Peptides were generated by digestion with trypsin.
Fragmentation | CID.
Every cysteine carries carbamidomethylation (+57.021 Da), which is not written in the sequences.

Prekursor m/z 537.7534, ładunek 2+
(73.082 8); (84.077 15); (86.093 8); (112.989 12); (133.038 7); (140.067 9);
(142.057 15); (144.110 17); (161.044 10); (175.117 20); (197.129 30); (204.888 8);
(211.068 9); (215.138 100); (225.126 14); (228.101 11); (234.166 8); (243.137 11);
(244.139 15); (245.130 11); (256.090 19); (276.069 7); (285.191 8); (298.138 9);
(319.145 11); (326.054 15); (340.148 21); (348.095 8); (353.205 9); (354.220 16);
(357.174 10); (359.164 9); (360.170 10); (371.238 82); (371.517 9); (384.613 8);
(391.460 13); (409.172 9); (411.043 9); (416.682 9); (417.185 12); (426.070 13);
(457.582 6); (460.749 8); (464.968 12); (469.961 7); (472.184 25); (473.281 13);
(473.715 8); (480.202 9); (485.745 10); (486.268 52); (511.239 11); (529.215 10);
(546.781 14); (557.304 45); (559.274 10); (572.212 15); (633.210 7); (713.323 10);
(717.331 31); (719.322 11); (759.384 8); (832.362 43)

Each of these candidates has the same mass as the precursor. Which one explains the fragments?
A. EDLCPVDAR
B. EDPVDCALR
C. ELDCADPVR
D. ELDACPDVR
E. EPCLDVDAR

ELDCADPVR (C). b and y ions that find a matching peak: 4 for A, 1 for B, 9 for C, 7 for D and 1 for E.

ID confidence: very likely, 90%
Fragment matches:
86.093 → L/I immonium
175.117 → y1
197.129 → int. PV
215.138 → a2
225.126 → b2-H2O
243.137 → b2
340.148 → b3-H2O
354.220 → y3-NH3
359.164 → y6++
371.238 → y3
416.682 → y7++
486.268 → y4
557.304 → y5
717.331 → y6
832.362 → y7